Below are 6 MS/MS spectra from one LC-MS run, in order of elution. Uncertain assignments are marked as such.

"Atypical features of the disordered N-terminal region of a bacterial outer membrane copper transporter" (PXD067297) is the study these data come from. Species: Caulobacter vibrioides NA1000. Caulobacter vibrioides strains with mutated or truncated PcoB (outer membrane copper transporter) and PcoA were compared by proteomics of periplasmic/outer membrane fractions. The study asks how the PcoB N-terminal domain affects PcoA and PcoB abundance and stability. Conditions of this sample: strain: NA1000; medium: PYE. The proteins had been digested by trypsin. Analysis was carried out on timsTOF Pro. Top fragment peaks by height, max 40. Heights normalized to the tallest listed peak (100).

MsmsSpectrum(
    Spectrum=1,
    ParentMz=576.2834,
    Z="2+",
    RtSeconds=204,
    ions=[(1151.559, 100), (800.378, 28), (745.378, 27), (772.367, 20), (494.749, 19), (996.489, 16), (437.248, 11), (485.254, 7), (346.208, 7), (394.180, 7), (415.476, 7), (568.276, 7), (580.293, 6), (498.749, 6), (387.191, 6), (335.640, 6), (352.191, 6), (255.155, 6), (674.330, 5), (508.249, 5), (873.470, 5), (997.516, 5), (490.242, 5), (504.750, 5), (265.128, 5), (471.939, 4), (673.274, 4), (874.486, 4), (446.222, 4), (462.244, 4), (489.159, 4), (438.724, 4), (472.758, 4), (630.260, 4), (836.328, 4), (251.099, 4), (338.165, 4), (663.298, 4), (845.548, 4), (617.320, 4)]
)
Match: YDKGAQHPVH
Probability: 0.99
Runners-up: none found
Source protein: Protease II PtrB (ptrB, A0A0H3C724)
Protein positions: 136-145
Cleavage: one end was not made by the enzyme
Marked peaks: 251.099 -> a2, 352.191 -> y3, 462.244 -> int QHPV, 490.242 -> b9-NH3 2+, 494.749 -> y9 2+, 498.749 -> b9 2+, 617.320 -> y5, 663.298 -> b6, 745.378 -> y7, 800.378 -> b7, 873.470 -> y8, 996.489 -> b9, 1151.559 -> prec

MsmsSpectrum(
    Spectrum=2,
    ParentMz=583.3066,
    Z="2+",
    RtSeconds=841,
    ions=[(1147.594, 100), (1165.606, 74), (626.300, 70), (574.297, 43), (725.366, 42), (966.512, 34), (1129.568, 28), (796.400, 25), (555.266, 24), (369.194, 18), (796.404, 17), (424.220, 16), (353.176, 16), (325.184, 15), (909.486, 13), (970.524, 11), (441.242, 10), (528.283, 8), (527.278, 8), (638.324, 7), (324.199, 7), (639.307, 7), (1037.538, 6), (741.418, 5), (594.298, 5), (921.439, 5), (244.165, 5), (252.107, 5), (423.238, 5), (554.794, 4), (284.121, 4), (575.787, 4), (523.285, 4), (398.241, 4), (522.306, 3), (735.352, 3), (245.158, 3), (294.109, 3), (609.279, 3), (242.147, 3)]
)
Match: QAGLAVAGEH[+57.0215]R
Probability: 0.75
Runners-up: none of these (0.25)
Marked peaks: 242.147 -> int AGL, 353.176 -> b4-NH3, 369.194 -> y2, 423.238 -> b5-H2O, 424.220 -> b5-NH3, 441.242 -> b5, 522.306 -> b6-H2O, 523.285 -> b6-NH3, 555.266 -> y4, 574.297 -> prec-H2O 2+, 609.279 -> y5-NH3, 626.300 -> y5, 725.366 -> y6, 796.404 -> y7, 909.486 -> y8, 966.512 -> y9, 1037.538 -> y10, 1165.606 -> prec

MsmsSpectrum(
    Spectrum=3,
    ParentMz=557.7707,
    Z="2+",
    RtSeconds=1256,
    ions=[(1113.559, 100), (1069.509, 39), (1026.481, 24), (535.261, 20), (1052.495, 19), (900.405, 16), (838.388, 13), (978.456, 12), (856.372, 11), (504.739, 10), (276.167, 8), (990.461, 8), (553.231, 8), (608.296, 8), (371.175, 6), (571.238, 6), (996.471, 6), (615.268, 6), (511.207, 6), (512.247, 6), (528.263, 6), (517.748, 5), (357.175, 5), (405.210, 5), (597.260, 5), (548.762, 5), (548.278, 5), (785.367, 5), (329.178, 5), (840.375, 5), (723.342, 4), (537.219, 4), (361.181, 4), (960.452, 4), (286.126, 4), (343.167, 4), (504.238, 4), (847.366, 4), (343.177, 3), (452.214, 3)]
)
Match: LTDAVSVETR plus an aluminium ion in place of three protons (+23.958 Da), site not determined
Probability: 0.40
Runners-up: none of these (0.60)
Marked peaks: 276.167 -> y2, 511.207 -> y4-NH3, 548.762 -> prec-H2O 2+, 597.260 -> y5-H2O, 615.268 -> y5, 785.367 -> y7, 900.405 -> y8

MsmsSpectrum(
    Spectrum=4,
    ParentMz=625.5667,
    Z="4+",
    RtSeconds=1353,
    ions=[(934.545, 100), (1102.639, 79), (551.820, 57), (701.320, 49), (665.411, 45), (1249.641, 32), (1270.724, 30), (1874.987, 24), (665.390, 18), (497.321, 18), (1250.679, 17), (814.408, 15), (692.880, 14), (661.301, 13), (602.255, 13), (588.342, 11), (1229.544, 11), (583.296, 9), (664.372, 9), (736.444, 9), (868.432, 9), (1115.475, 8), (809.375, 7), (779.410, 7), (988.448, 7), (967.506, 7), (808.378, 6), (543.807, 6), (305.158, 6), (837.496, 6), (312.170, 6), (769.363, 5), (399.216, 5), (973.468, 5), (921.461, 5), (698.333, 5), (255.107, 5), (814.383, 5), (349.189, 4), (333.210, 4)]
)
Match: SGDRDAVIDGEGGPAPAPTAPAPKPR
Probability: 0.90
Runners-up: none found
Source protein: Exodeoxyribonuclease 7 large subunit (xseA, B8GYM1)
Protein positions: 466-491
Marked peaks: 333.210 -> y6 2+, 497.321 -> y4, 551.820 -> y11 2+, 602.255 -> b6, 664.372 -> y14 2+, 665.411 -> y6, 692.880 -> y15 2+, 701.320 -> b7, 736.444 -> y7, 814.408 -> b8, 837.496 -> y8, 934.545 -> y9, 1102.639 -> y11, 1115.475 -> b11, 1229.544 -> b13, 1270.724 -> y13

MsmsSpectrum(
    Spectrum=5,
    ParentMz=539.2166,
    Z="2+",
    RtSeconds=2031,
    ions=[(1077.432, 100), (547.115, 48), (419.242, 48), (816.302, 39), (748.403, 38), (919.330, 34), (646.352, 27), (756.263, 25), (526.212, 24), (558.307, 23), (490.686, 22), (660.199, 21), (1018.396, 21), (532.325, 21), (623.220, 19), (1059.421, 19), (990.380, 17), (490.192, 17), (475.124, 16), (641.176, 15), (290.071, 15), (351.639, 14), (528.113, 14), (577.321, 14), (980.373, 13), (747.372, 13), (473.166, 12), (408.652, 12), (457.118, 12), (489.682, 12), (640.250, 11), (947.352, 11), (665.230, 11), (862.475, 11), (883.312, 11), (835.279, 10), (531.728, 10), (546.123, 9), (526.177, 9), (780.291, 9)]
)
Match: VYDDLMLR plus an iron(III) ion in place of three protons (+52.911 Da), site not determined
Probability: 0.40
Runners-up: none of these (0.60)
Marked peaks: 419.242 -> y3, 489.682 -> y7 2+, 532.325 -> y4, 641.176 -> b5-H2O

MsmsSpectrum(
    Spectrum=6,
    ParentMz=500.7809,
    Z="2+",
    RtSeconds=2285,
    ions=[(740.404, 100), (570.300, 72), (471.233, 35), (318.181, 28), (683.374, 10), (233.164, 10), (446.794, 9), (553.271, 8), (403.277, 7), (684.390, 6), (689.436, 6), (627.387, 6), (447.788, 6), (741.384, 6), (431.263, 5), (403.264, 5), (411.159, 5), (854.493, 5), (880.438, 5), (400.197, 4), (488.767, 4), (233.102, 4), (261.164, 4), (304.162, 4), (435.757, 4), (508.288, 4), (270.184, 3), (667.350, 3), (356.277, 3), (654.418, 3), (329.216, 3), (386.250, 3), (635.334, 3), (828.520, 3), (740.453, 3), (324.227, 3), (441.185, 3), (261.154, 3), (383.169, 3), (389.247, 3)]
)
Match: FLGLVAAN[-17.0265]GR
Probability: 0.70
Runners-up: none of these (0.30)
Marked peaks: 233.164 -> a2, 261.164 -> b2, 318.181 -> b3, 383.169 -> y4-NH3, 400.197 -> y4, 431.263 -> b4, 471.233 -> y5, 553.271 -> y6-NH3, 570.300 -> y6, 683.374 -> y7, 740.404 -> y8